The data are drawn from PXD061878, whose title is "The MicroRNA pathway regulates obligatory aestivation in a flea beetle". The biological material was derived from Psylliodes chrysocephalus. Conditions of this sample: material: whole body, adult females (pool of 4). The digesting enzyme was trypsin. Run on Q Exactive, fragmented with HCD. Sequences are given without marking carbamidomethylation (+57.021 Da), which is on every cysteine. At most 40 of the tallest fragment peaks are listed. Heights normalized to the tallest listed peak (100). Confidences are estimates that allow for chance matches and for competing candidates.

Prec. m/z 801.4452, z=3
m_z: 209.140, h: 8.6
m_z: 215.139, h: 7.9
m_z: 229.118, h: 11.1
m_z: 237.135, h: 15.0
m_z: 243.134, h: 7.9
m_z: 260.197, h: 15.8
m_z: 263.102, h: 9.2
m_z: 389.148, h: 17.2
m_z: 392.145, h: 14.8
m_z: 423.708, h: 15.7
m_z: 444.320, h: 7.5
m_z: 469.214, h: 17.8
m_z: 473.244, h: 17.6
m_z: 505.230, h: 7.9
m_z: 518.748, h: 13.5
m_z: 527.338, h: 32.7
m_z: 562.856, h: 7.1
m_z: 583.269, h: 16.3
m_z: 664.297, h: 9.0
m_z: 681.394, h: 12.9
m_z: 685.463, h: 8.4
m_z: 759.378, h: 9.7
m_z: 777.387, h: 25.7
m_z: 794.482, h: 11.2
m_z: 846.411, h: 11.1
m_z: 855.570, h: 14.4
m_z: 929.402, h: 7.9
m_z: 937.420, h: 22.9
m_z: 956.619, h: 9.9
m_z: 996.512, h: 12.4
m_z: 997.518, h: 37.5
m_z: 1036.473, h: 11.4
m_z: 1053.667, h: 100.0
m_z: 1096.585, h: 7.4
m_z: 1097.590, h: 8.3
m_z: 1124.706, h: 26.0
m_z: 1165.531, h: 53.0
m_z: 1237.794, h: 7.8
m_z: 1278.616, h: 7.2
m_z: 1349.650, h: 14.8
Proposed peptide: HVPENSICVEIAPTGLLQAILK
Estimated confidence: almost certain, 99%
Other candidates: none
Formula: C107H180N28O32S
Monoisotopic mass: 2401.3039 Da
Mass error: +4.1 ppm
Backbone bonds with an ion: 12 of 21
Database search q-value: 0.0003
Protein: Fatty acid synthase (PSYICH_LOCUS15116, A0A9P0DBQ1)
Position in protein: 765-786
Precursor neutral mass: 2401.314 Da
Explained peaks:
m_z: 209.140, h: 8.6, id: a2
m_z: 215.139, h: 7.9, id: internal-EI-CO
m_z: 229.118, h: 11.1, id: internal-VE
m_z: 237.135, h: 15.0, id: b2
m_z: 243.134, h: 7.9, id: internal-EI
m_z: 260.197, h: 15.8, id: y2
m_z: 263.102, h: 9.2, id: unassigned
m_z: 389.148, h: 17.2, id: internal-CVE
m_z: 392.145, h: 14.8, id: unassigned
m_z: 423.708, h: 15.7, id: unassigned
m_z: 444.320, h: 7.5, id: y4
m_z: 469.214, h: 17.8, id: b8^2+
m_z: 473.244, h: 17.6, id: unassigned
m_z: 505.230, h: 7.9, id: unassigned
m_z: 518.748, h: 13.5, id: b9^2+
m_z: 527.338, h: 32.7, id: y10^2+
m_z: 562.856, h: 7.1, id: y11^2+
m_z: 583.269, h: 16.3, id: b10^2+
m_z: 664.297, h: 9.0, id: unassigned
m_z: 681.394, h: 12.9, id: unassigned
m_z: 685.463, h: 8.4, id: y6
m_z: 759.378, h: 9.7, id: b7-H2O
m_z: 777.387, h: 25.7, id: b7
m_z: 794.482, h: 11.2, id: unassigned
m_z: 846.411, h: 11.1, id: unassigned
m_z: 855.570, h: 14.4, id: y8
m_z: 929.402, h: 7.9, id: unassigned
m_z: 937.420, h: 22.9, id: b8
m_z: 956.619, h: 9.9, id: y9
m_z: 996.512, h: 12.4, id: unassigned
m_z: 997.518, h: 37.5, id: unassigned
m_z: 1036.473, h: 11.4, id: unassigned
m_z: 1053.667, h: 100.0, id: y10
m_z: 1096.585, h: 7.4, id: unassigned
m_z: 1097.590, h: 8.3, id: unassigned
m_z: 1124.706, h: 26.0, id: y11
m_z: 1165.531, h: 53.0, id: b10
m_z: 1237.794, h: 7.8, id: y12
m_z: 1278.616, h: 7.2, id: b11
m_z: 1349.650, h: 14.8, id: b12